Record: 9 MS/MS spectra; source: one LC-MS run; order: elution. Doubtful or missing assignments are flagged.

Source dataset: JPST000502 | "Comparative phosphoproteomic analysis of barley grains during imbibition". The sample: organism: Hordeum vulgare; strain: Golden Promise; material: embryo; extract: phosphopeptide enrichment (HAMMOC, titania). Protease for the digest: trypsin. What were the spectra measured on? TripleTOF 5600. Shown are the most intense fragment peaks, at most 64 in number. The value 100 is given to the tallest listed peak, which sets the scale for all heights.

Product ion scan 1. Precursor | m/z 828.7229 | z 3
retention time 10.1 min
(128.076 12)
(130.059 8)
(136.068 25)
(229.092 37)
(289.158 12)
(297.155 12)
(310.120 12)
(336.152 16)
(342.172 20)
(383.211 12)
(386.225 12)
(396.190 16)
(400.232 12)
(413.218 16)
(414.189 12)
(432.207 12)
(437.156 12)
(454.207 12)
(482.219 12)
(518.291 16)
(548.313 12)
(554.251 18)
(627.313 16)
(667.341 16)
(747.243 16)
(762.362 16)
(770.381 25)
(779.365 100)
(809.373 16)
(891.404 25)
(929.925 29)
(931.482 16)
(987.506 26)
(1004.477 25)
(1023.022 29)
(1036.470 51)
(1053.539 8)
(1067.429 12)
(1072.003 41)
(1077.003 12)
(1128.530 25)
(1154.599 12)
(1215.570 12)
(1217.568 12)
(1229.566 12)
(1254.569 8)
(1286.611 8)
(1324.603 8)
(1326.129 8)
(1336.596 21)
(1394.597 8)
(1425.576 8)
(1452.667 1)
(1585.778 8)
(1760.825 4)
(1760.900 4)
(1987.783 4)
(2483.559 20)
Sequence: NNLAGGVYNETVRPAQS[Phospho]DGSVQK 45%; or NNLAGGVY[Phospho]NETVRPAQSDGSVQK 35%; or NNLAGGVYNET[Phospho]VRPAQSDGSVQK 5%
Measured neutral mass: 2483.147 Da
Identified fragments (top candidate):
b2 229.092
internal PAQ 297.155
b3 342.172
b4-NH3 396.190
b4 413.218
y5 518.291
b15-NH3(2+) 770.381
y16(2+) 929.925
y19-H3PO4(2+) 987.506
y20-H3PO4(2+) 1023.022
y19(2+) 1036.470
y20(2+) 1072.003
y21(2+) 1128.530
y11-H3PO4 1154.599
b12-NH3 1215.570
y13 1452.667
y16-H3PO4 1760.825

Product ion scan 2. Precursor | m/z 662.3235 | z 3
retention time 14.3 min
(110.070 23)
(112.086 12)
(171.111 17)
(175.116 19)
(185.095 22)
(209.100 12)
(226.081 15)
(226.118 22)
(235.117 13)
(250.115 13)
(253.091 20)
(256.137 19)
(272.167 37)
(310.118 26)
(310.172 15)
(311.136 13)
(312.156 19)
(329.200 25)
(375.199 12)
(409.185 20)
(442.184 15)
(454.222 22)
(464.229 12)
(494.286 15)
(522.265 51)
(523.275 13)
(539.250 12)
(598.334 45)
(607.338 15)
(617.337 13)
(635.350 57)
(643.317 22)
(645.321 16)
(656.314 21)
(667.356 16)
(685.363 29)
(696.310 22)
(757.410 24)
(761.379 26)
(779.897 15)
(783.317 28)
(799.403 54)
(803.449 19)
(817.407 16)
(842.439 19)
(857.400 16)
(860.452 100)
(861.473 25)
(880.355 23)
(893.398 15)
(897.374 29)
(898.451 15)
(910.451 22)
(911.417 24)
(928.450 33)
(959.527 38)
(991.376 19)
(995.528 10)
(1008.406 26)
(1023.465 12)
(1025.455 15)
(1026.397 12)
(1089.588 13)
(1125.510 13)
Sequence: IVGHDIPAGVENSSS[Phospho]LGPR 65%; or IVGHDIPAGVENSS[Phospho]SLGPR 30%
Measured neutral mass: 1983.949 Da
Identified fragments (top candidate):
immonium H 110.070
immonium R-NH3 112.086
internal LG 171.111
y1 175.116
internal PAG 226.118
internal HD 253.091
y2 272.167
y3 329.200
internal VGHD 409.185
b5 522.265
y6-H3PO4 598.334
b6-H2O 617.337
b6 635.350
b13(2+) 645.321
precursor-H2O(3+) 656.314
y7-H3PO4 685.363
y6 696.310
b16-H3PO4(2+) 779.897
y8-H3PO4 799.403
b8 803.449
b9-H2O 842.439
b17(2+) 857.400
b9 860.452
y8-NH3 880.355
y8 897.374
y9-H3PO4 928.450
b10 959.527
y9-H2O 1008.406
y10 1125.510

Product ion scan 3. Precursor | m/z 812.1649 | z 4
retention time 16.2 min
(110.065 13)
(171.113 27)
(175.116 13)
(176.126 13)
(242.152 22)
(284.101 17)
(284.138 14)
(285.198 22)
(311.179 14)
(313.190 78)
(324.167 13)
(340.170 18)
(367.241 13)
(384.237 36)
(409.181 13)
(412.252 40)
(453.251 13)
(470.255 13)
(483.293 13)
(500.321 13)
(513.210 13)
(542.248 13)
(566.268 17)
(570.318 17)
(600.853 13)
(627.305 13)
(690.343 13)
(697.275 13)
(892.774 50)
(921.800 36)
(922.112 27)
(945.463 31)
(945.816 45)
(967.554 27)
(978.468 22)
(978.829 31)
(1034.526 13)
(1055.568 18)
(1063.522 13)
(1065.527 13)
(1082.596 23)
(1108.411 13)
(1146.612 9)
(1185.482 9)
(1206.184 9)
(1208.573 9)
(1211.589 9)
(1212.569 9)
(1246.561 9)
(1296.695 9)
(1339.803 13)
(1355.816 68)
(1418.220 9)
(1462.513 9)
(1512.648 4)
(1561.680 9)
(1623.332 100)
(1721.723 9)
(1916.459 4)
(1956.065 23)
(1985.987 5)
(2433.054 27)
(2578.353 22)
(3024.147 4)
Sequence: VAAAVASPASSGS[Phospho]PGPGALM[Oxidation]DPAAAPRPARPPVR 55%; or VAAAVASPAS[Phospho]SGSPGPGALM[Oxidation]DPAAAPRPARPPVR 15%; or VAAAVASPASS[Phospho]GSPGPGALM[Oxidation]DPAAAPRPARPPVR 15%
Measured neutral mass: 3244.630 Da
Identified fragments (top candidate):
b2 171.113
y1 175.116
b3 242.152
b4 313.190
b5 412.252
b6 483.293
b7 570.318
y27(3+) 892.774
y28(3+) 921.800
y29(3+) 945.463
y30(3+) 978.468
y21(2+) 1055.568
y13 1355.816
y30-H3PO4(2+) 1418.220
y19 1956.065
y27-H3PO4 2578.353

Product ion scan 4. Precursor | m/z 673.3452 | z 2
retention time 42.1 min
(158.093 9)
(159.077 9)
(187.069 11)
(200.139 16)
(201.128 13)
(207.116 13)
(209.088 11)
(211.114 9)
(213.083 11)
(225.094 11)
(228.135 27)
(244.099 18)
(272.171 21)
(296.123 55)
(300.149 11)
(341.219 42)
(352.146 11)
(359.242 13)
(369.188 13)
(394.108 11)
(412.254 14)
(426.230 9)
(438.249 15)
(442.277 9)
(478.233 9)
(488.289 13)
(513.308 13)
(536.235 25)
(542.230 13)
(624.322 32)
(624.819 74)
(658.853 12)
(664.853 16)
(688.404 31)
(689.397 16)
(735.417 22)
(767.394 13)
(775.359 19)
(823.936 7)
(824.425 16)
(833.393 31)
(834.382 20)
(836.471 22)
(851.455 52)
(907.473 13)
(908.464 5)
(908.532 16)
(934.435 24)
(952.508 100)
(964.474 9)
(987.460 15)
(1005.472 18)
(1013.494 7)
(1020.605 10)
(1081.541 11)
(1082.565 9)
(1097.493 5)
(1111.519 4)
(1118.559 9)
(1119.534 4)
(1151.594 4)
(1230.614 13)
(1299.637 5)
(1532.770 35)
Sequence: NLLATPTVPS[Phospho]PR 95%
Mods: phosphorylation on S10; Monoisotopic mass: 1344.6803 Da; Backbone bonds with an ion: 5 of 11; Measured neutral mass: 1344.676 Da
Identified fragments:
y1-NH3 158.093
a2 200.139
b2 228.135
y2 272.171
b3 341.219
b4 412.254
y4-H3PO4 438.249
b5 513.308
y7-H3PO4 735.417
y7 833.393
y8-H3PO4 836.471
y8 934.435
y9-H2O 987.460
y9 1005.472
y10 1118.559

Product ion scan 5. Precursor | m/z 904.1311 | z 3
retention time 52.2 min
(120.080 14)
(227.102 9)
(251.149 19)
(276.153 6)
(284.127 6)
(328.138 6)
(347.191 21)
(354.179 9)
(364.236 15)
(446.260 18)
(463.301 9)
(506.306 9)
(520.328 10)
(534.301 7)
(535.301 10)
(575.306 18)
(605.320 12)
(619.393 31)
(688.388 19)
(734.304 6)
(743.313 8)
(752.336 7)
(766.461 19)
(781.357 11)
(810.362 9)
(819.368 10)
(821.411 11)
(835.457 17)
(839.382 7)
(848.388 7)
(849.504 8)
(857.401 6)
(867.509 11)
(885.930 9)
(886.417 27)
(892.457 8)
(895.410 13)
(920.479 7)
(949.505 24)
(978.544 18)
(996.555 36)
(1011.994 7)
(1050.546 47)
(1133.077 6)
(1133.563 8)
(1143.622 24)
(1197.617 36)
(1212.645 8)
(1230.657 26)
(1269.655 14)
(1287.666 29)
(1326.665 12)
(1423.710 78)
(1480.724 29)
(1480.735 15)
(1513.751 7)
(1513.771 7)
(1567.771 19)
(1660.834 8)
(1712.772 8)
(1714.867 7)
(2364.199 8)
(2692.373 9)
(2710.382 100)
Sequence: IHIVGVFTEFSGPEFTNFLEVAEK 99%
Mods: none; Monoisotopic mass: 2709.3690 Da; Backbone bonds with an ion: 21 of 23; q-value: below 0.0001; Measured neutral mass: 2709.371 Da
Identified fragments:
immonium F 120.080
internal PE 227.102
b2 251.149
y2 276.153
internal GPE 284.127
y3 347.191
b3 364.236
y4 446.260
b4 463.301
b5 520.328
y5 575.306
b6 619.393
y6 688.388
b7 766.461
y7 835.457
b8-H2O 849.504
b8 867.509
y8 949.505
b9-H2O 978.544
b9 996.555
b18(2+) 1011.994
y9 1050.546
b20(2+) 1133.077
b10 1143.622
y10 1197.617
b11-H2O 1212.645
b11 1230.657
b12-H2O 1269.655
b12 1287.666
y11 1326.665
y12 1423.710
y13 1480.735
b14 1513.771
y14 1567.771
b15 1660.834
b21 2364.199
precursor 2710.382

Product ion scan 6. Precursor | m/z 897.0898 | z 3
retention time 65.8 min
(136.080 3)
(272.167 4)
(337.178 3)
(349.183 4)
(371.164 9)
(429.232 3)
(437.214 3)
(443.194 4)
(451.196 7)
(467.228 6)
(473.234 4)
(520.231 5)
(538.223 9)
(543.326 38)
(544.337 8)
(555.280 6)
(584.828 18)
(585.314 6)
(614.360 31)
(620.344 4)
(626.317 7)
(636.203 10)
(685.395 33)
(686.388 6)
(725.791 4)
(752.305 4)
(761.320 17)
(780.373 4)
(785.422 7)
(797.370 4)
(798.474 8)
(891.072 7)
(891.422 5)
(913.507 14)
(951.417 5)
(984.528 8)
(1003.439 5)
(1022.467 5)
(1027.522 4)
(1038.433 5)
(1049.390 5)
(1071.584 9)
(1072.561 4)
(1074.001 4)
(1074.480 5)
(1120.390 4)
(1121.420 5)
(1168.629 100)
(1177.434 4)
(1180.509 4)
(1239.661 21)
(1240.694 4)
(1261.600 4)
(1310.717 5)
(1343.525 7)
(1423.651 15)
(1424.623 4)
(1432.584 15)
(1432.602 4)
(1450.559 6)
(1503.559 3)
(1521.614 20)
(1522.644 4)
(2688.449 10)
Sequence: YASFS[Phospho]PSSAAAGTTAAPSADLAAPAVTR 65%; or YAS[Phospho]FSPSSAAAGTTAAPSADLAAPAVTR 30%
Measured neutral mass: 2688.248 Da
Identified fragments (top candidate):
y5(2+) 272.167
b4-H2O 451.196
b5-H3PO4 538.223
y5 543.326
y12(2+) 584.828
y6 614.360
y13(2+) 620.344
b5 636.203
y7 685.395
y17(2+) 785.422
y8 798.474
precursor-H2O(3+) 891.072
precursor-NH3(3+) 891.422
y9 913.507
b10-H3PO4 951.417
y10 984.528
b11-H3PO4 1022.467
y23(2+) 1027.522
b10 1049.390
y11 1071.584
y12 1168.629
b12 1177.434
b13-H3PO4 1180.509
y13 1239.661
y14 1310.717
b16-H3PO4 1423.651
b15-H2O 1432.584
b16 1521.614

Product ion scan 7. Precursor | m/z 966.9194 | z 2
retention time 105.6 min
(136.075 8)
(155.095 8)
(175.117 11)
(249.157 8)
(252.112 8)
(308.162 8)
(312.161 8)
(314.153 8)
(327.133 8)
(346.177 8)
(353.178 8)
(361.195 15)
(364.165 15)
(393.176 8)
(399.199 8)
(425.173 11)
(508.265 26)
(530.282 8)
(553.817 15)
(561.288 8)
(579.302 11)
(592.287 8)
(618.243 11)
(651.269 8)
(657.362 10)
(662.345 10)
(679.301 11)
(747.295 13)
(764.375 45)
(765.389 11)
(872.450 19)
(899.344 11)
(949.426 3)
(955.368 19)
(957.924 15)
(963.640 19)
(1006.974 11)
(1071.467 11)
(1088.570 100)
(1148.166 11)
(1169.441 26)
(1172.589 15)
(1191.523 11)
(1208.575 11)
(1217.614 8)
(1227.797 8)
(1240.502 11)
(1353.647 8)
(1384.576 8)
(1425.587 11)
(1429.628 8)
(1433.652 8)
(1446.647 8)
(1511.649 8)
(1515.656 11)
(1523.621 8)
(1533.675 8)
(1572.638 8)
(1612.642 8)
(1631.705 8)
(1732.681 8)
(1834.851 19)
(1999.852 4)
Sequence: LSTSC[Carbamidomethyl]S[Phospho]EPNIANAFWR 70%; or LSTS[Phospho]C[Carbamidomethyl]SEPNIANAFWR 25%
Measured neutral mass: 1931.824 Da
Identified fragments (top candidate):
y1 175.117
y2 361.195
y3 508.265
y4-H2O 561.288
y4 579.302
b7-H3PO4 747.295
y6 764.375
precursor-H2O(2+) 957.924
b10-H3PO4 1071.467
y9 1088.570
b10 1169.441
y10 1217.614
b11 1240.502
b13 1425.587
y12-H3PO4 1446.647
y13-H3PO4 1533.675
b14 1572.638
y14 1732.681

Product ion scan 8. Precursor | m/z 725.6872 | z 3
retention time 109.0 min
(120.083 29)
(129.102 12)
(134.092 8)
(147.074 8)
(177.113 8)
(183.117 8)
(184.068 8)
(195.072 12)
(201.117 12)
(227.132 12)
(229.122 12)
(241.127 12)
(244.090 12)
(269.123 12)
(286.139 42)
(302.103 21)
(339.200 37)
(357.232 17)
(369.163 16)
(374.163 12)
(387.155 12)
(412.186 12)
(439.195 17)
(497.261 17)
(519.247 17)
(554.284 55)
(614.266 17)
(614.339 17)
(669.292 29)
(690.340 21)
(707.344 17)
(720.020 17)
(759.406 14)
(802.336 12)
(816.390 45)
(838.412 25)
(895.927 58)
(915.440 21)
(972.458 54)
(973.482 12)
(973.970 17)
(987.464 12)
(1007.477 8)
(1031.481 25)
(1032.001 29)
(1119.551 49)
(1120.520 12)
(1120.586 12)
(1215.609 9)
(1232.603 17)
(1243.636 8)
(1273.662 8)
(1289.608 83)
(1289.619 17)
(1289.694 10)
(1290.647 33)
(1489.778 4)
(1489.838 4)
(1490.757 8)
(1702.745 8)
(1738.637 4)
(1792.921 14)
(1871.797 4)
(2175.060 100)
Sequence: IDGVDGETVGLFGVFDGHGGAR 99%
Mods: none; Monoisotopic mass: 2174.0392 Da; Backbone bonds with an ion: 14 of 21; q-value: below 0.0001; Measured neutral mass: 2174.040 Da
Identified fragments:
immonium F 120.083
b2 229.122
b3 286.139
y5 497.261
y6 554.284
precursor-NH3(3+) 720.020
y8 816.390
y17(2+) 838.412
y18(2+) 895.927
y9 915.440
y10 972.458
y20(2+) 973.970
y21(2+) 1031.481
y11 1119.551
y12-NH3 1215.609
y12 1232.603
y13 1289.619
y15 1489.778

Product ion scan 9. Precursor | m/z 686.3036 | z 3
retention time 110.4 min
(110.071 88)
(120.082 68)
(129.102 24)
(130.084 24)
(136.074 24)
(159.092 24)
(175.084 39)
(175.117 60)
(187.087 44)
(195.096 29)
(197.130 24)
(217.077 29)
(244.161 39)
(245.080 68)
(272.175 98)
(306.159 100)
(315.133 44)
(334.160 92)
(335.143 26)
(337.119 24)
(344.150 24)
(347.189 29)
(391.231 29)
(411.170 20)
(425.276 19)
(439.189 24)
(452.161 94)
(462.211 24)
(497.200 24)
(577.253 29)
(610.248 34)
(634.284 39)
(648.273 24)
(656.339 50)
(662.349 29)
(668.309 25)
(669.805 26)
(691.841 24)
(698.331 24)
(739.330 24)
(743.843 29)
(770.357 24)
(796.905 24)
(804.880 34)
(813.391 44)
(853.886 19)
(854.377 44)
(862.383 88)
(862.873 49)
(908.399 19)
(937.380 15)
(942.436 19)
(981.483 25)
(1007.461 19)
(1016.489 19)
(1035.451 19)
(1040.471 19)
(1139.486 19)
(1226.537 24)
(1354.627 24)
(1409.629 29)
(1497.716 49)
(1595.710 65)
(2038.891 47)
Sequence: FWQDAAAGANASQSGRS[Phospho]PR 90%; or FWQDAAAGANASQS[Phospho]GRSPR 5%
Mods: phosphorylation on S17; Monoisotopic mass: 2055.8912 Da; Backbone bonds with an ion: 9 of 18; Measured neutral mass: 2055.889 Da
Identified fragments (top candidate):
immonium F 120.082
immonium W 159.092
y1 175.117
y2 272.175
a2 306.159
internal QDA 315.133
b2 334.160
b3 462.211
y4-H2O 577.253
y12(2+) 634.284
b5 648.273
y14-H3PO4(2+) 656.339
y13(2+) 669.805
y15-H3PO4(2+) 691.841
y6 739.330
y17-H3PO4(2+) 813.391
y17(2+) 862.383
y8-NH3 937.380
y9-H2O 1007.461
y10 1139.486
y14 1409.629
y16-H3PO4 1497.716
y16 1595.710